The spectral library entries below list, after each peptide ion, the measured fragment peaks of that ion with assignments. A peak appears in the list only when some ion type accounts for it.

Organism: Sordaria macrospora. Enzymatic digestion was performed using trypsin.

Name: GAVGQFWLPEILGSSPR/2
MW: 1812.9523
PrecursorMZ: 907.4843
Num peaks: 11
159.092 3 W immonium
175.119 3 y1
228.133 3 b3
272.167 3 y2
285.154 7 b4
616.351 11 y6
729.435 4 y7
955.521 100 y9
1068.612 34 y10
1254.683 43 y11
1401.741 30 y12
Probability: 0.99

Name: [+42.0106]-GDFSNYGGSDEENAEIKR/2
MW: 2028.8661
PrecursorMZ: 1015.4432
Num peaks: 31
175.117 17 y1
235.108 4 int. FS
303.214 7 y2
334.140 19 a3
362.134 36 b3
416.298 11 y3
431.156 19 b4-H2O
449.164 18 b4
545.198 14 b5-H2O
545.341 4 y4
563.209 3 b5
616.379 5 y5
726.270 22 b6
730.416 12 y6
734.340 10 y13(2+)
791.369 3 y14(2+)
834.875 4 y15(2+)
859.455 11 y7
908.397 4 y16(2+)
988.499 18 y8
1103.525 11 y9
1190.555 13 y10
1229.575 3 y11-H2O
1247.581 32 y11
1287.569 3 y12-NH3
1304.607 100 y12
1450.647 5 y13-NH3
1467.665 35 y13
1581.689 12 y14
1651.691 6 y15-NH3
1668.723 14 y15
Probability: 0.99

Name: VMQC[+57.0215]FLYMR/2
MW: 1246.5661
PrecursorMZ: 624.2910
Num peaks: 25
86.096 14 L/I immonium
101.071 26 Q immonium
104.053 17 M immonium
120.081 10 F immonium
136.075 4 Y immonium
175.119 18 y1
203.121 69 a2
231.117 16 b2
260.107 14 int. MQ
261.158 1 int. FL
280.111 2 int. C[+57.0215]F-CO
289.095 6 int. QC[+57.0215]
306.158 13 y2
308.106 2 int. C[+57.0215]F
359.176 7 b3
421.190 5 int. C[+57.0215]FL
452.194 6 y3-NH3
469.222 41 y3
582.307 31 y4
729.374 51 y5
872.373 2 y6-NH3
889.404 100 y6
1000.440 30 y7-NH3
1017.467 95 y7
1148.495 14 y8
Probability: 0.99

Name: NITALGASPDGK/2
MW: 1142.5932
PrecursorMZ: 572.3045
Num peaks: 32
84.082 1 K-NH3 immonium
86.097 19 L/I immonium
88.040 4 D immonium
129.103 3 y1-H2O
145.098 2 int. TA-CO
147.112 1 y1
173.092 7 int. TA
186.123 1 y2-H2O
200.140 100 a2
204.135 11 y2
213.088 1 int. PD
228.134 33 b2
270.108 1 int. PDG
311.171 13 b3-H2O
312.155 1 b3-NH3
319.162 1 y3
329.182 11 b3
382.209 18 b4-H2O
398.200 6 y4-H2O
400.220 9 b4
416.214 44 y4
485.235 3 y5-H2O
503.246 17 y5
513.306 1 b5
574.286 7 y6
613.294 2 y7-H2O
631.304 49 y7
726.373 2 y8-H2O
744.390 32 y8
815.426 23 y9
898.456 7 y10-H2O
916.475 55 y10
Probability: 0.99

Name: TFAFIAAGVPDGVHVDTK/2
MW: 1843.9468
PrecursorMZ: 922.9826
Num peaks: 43
130.086 2 y1-NH3
147.113 5 y1
191.118 2 int. FA-CO
197.130 2 int. VP
219.113 9 int. FA
221.129 14 a2
233.165 4 int. FI-CO
248.161 6 y2
249.123 29 b2
261.159 2 int. FI
302.151 6 b3-H2O
320.160 54 b3
332.197 4 int. AFI
352.161 3 int. HVD
363.189 8 y3
366.182 6 int. FAF
403.234 2 int. AFIA
439.233 15 a4
449.219 8 b4-H2O
462.252 4 y4
467.229 23 b4
506.237 8 int. PDGVH
552.317 3 a5
562.302 7 b5-H2O
580.309 5 b5
599.313 26 y5
605.300 12 int. PDGVHV
633.338 8 y13(2+)
651.347 2 b6
755.403 25 y7
761.395 9 b8-H2O
779.412 3 b8
949.460 11 y9-H2O
967.482 100 y9
1049.530 2 y10-NH3
1066.537 7 y10
1106.551 3 y11-NH3
1123.583 31 y11
1177.586 2 y12-NH3
1194.611 34 y12
1265.647 41 y13
1378.718 7 y14
1597.826 3 b16
Probability: 0.99

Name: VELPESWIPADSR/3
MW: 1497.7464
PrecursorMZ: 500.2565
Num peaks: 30
141.102 4 int. PA-CO
159.092 16 W immonium
169.097 2 int. PA
175.119 3 y1
199.108 2 int. PE-CO
201.124 5 a2
227.102 8 int. PE
229.118 11 b2
245.123 2 y2-NH3
262.151 46 y2
273.137 24 y5(2+)
274.118 3 int. SW
284.123 3 int. PAD
296.125 6 int. PES-H2O
314.134 8 int. PES
340.187 2 int. ELP
342.205 3 b3
371.157 1 int. PADS
377.177 5 y3
448.214 12 y4
527.258 3 y5-H2O
528.246 3 y5-NH3
545.268 100 y5
568.296 1 b5
637.320 3 b6-H2O
655.327 5 b6
658.352 5 y6
823.401 4 b7-H2O
841.407 7 b7
931.454 3 y8
Probability: 0.99